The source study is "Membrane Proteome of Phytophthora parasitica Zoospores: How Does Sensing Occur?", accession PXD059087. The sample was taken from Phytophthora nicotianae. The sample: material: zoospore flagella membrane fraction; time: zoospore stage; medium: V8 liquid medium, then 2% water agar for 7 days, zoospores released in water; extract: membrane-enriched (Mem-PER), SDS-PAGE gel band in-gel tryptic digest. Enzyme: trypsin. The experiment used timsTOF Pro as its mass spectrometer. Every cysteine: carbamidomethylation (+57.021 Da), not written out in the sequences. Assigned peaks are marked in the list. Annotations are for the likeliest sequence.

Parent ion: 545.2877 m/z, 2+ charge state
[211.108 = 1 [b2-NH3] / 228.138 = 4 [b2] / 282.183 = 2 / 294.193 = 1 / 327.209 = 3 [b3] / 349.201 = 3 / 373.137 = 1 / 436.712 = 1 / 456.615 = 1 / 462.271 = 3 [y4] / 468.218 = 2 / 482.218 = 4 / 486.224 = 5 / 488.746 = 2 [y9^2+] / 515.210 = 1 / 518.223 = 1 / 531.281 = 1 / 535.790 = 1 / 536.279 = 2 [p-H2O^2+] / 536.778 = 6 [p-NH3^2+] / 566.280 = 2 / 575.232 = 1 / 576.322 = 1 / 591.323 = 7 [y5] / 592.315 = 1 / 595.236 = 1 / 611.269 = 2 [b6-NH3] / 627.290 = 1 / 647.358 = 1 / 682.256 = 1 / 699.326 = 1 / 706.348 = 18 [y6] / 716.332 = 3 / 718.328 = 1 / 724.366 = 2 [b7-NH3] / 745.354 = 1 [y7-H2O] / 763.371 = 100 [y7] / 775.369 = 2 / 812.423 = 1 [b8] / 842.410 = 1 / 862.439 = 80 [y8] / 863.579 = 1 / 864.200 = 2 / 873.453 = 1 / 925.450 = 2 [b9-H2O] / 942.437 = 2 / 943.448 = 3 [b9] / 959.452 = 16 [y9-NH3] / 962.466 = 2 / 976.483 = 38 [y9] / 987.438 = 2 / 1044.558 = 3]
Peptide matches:
- LNVGDELAMK (0.99)
Elemental formula: C46H80N12O16S; Intensity explained: 84%; Bond coverage: 8 of 9; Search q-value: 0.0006; Precursor neutral mass: 1088.561 Da; Order not fixed by the main ion series: L7-A8